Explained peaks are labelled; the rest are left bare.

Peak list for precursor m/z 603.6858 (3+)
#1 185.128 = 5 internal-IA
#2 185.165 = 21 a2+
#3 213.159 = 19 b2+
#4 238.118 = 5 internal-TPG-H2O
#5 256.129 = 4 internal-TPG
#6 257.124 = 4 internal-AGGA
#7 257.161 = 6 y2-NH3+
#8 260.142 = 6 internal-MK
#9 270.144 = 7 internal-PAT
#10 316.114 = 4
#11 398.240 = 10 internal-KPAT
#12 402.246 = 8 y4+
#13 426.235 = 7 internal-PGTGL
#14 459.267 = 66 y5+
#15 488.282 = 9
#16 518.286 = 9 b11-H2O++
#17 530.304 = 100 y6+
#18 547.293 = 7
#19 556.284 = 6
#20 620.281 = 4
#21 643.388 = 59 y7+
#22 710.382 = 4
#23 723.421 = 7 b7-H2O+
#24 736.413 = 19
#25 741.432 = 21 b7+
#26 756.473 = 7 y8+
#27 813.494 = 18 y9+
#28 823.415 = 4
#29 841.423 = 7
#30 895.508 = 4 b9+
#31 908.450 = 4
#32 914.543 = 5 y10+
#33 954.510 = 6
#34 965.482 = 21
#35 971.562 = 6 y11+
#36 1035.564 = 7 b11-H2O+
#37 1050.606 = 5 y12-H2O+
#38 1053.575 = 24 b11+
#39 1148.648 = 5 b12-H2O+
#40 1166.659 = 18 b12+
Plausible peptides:
1. VLMKPATPGTGLIAGGAVR - 0.99
Modifications: none; Chemical formula: C80H141N23O22S; Precursor error: +0.7 ppm; Backbone bonds with an ion: 10 of 18; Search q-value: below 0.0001; Protein match: Small ribosomal subunit protein uS5 (rpsE, Q8KAI8); Residues: 99-117

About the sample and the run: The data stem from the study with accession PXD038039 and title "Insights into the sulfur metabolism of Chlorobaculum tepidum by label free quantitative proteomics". Material from Chlorobaculum tepidum TLS was analysed. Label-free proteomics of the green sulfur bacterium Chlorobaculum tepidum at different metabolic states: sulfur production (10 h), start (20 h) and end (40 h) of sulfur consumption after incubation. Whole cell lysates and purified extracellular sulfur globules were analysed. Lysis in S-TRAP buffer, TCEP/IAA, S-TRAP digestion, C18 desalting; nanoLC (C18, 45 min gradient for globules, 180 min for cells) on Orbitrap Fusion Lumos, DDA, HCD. The sample: material: whole cell lysate; time: 40 hours post incubation. Proteins were subjected to digestion with trypsin. Spectra were acquired by HCD fragmentation.